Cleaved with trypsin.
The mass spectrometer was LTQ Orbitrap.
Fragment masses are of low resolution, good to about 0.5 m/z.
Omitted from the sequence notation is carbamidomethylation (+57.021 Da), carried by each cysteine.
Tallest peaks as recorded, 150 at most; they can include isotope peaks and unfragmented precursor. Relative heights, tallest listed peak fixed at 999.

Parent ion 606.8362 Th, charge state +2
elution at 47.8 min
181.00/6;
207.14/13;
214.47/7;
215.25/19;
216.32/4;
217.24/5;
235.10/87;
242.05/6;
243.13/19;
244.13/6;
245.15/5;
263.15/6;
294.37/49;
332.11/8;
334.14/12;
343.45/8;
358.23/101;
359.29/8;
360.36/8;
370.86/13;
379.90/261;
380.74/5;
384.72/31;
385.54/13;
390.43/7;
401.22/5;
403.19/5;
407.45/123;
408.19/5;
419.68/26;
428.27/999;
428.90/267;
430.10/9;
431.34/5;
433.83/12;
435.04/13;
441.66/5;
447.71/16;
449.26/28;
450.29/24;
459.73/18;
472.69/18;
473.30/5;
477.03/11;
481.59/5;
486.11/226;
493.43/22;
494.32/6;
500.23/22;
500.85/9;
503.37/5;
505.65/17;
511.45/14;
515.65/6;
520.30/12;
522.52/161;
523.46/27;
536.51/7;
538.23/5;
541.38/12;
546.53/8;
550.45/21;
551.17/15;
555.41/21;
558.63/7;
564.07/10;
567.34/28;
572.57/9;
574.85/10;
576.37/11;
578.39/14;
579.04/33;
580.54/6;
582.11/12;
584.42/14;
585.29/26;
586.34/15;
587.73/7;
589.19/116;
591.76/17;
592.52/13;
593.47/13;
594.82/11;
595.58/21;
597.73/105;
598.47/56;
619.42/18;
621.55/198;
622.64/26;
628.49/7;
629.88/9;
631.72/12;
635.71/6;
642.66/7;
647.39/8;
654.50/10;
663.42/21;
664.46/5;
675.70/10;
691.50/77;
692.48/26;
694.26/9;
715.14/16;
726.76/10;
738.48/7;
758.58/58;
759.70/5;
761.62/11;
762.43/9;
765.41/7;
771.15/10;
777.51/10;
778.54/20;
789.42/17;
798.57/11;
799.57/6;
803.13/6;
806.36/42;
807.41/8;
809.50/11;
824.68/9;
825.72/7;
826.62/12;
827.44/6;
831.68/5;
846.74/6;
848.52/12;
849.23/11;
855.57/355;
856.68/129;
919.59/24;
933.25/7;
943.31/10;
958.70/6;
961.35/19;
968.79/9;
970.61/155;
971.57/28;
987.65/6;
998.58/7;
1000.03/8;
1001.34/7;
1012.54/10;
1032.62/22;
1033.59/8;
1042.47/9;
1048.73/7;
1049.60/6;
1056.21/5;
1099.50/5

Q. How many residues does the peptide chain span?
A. It has 10 residues.

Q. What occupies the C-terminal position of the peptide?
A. It is arginine (R).

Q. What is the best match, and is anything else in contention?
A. LEDPHVDIIR(+6) (prob. 99%)

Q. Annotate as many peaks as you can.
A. 294.37 y2, 358.23 b3, 359.29 b3 iso1, 379.90 y6^2+, 407.45 y3, 428.27 y7^2+, 486.11 y8^2+, 522.52 y4, 523.46 y4 iso1, 550.45 y9^2+, 597.73 parent-H2O^2+, 621.55 y5, 622.64 y5 iso1, 663.42 a6, 691.50 b6, 692.48 b6 iso1, 758.58 y6, 759.70 y6 iso1, 806.36 b7, 807.41 b7 iso1, 855.57 y7, 856.68 y7 iso1, 919.59 b8, 970.61 y8, 971.57 y8 iso1, 1032.62 b9, 1033.59 b9 iso1